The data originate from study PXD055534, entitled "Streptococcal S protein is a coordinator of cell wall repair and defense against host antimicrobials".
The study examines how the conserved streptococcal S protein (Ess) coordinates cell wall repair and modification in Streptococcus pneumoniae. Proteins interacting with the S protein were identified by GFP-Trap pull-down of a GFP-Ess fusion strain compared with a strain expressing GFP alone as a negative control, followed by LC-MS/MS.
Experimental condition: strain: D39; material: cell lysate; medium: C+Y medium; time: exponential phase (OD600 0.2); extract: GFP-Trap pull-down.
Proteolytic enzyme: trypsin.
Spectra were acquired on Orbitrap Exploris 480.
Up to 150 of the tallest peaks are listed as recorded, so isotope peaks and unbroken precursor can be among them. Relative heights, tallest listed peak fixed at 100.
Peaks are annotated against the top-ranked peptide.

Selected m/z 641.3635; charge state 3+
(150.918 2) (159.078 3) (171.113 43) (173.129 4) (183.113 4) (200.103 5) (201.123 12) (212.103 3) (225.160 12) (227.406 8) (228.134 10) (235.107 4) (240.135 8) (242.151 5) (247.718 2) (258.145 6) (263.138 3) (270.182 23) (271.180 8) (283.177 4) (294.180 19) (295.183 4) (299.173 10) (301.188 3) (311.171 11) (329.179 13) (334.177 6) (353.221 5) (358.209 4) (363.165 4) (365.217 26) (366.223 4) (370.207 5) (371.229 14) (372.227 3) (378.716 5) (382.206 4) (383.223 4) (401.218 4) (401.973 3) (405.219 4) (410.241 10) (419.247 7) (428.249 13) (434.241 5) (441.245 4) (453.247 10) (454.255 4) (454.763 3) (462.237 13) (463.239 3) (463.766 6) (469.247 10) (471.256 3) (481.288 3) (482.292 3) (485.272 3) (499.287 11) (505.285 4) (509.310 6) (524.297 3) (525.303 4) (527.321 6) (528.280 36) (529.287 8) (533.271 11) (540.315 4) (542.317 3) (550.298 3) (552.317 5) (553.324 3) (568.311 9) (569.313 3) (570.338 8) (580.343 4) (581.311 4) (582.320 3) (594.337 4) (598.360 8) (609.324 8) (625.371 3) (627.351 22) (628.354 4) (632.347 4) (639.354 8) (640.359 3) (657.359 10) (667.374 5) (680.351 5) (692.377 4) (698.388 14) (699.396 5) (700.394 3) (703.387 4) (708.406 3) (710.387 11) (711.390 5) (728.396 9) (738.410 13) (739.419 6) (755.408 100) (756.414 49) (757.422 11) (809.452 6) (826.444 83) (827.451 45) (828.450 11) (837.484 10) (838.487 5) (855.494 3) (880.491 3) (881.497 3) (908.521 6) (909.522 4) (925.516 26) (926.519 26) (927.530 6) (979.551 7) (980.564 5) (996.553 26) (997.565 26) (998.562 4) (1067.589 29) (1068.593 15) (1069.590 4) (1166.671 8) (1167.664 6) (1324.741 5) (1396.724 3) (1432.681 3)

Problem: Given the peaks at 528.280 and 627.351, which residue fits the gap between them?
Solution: Between the peaks lies a gap of 99.071, matching valine (V), for which the residue mass is 99.068.

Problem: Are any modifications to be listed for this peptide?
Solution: No, there is none to report.

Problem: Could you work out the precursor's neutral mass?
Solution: Mass (neutral) 1921.069 Da, computed as (m/z − 1.00728) × 3.

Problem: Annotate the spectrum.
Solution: 294.180 y2 +FK, 365.217 y3 +A, 183.113 y3²⁺, 528.280 y4 +Y, 627.351 y5 +V, 698.388 y6 +A, 755.408 y7 +G, 826.444 y8 +A, 925.516 y9 +V, 996.553 y10 +A, 1067.589 y11 +A, 1166.671 y12 +V, 1324.741 y14 +GT, 171.113 b2 +GL, 270.182 b3 +V, 371.229 b4 +T, 428.249 b5 +G, 527.321 b6 +V, 598.360 b7 +A, 855.494 b10 +GTV, 405.219 y8-NH3²⁺, 353.221 b4-H2O, 410.241 b5-H2O, 509.310 b6-H2O, 580.343 b7-H2O, 738.410 b9-H2O, 837.484 b10-H2O, 908.521 b11-H2O, 979.551 b12-H2O, 159.078 int. TG, 173.129 int. VT-CO, 200.103 int. AGA, 201.123 int. VT, 228.134 int. GVA, 235.107 int. YA, 240.135 int. VTG-H2O, 242.151 int. VAA, 258.145 int. VTG, 263.138 int. VY, 299.173 int. AVAG, 334.177 int. AVY, 295.183 y2 M+1, 366.223 y3 M+1, 529.287 y4 M+1, 628.354 y5 M+1, 699.396 y6 M+1, 700.394 y6 M+2, 739.419 b9-H2O M+1, 756.414 y7 M+1, 757.422 y7 M+2, 827.451 y8 M+1, 828.450 y8 M+2, 838.487 b10-H2O M+1, 909.522 b11-H2O M+1, 926.519 y9 M+1, 927.530 y9 M+2, 997.565 y10 M+1, 998.562 y10 M+2, 1068.593 y11 M+1, 1069.590 y11 M+2, 1167.664 y12 M+1

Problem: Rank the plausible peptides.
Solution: GLVTGVAGTVAAVAGAVYAFK
Confidence in the match: confident, 99%

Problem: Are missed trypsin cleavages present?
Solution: None were missed.

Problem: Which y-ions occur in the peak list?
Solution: y2, y3, y4, y5, y6, y7, y8, y9, y10, y11, y12 and y14.